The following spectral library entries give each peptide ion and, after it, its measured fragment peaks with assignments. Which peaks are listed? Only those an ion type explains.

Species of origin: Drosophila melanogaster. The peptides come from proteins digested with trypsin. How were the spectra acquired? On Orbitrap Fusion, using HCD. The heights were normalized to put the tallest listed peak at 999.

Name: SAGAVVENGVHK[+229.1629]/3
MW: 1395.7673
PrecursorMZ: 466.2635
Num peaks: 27
110.071 558 imm. H
143.118 73 internal-AV-CO
159.076 398 b2
171.113 54 internal-AV
171.149 109 internal-VV-CO
172.071 58 internal-NG
199.144 71 internal-VV
200.103 57 internal-AGA
201.123 70 internal-VE-CO
216.098 400 b3
228.134 199 internal-GAV
229.118 89 internal-VE
230.170 633 whole tag
257.170 422 y2 2+
271.140 63 internal-NGV
287.135 69 b4
376.275 999 y1
392.237 94 y5 2+
447.752 100 y6-H2O 2+
456.758 92 y6 2+
506.293 102 y7 2+
513.334 800 y2
612.401 68 y3
669.424 131 y4
783.468 95 y5
894.501 59 y6-H2O
912.509 104 y6
Assignment confidence: 99%

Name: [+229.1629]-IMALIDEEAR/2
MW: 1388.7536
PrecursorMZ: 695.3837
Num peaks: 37
112.087 123 imm. R-NH3
157.133 52 internal-AL-CO
158.092 207 y1-NH3
175.119 612 y1
185.128 56 internal-AL
203.085 94 internal-MA
217.081 58 internal-DE-CO
229.119 52 internal-ID
229.129 132 y2-NH3
230.170 999 whole tag
245.076 77 internal-DE
246.156 700 y2
259.092 56 internal-EE
315.259 326 a1
316.168 117 internal-MAL
342.203 45 internal-LID
343.254 293 b1
374.119 60 internal-DEE
375.199 133 y3
446.300 45 a2
474.295 269 b2
486.229 74 y4-H2O
504.240 590 y4
517.336 77 a3
545.331 490 b3
602.240 47 y5-NH3
619.267 94 y5
630.421 51 a4
658.415 590 b4
732.351 68 y6
771.498 149 b5
845.435 77 y7
886.524 414 b6
916.474 150 y8
1015.569 171 b7
1047.512 424 y9
1144.607 87 b8
Assignment confidence: 99%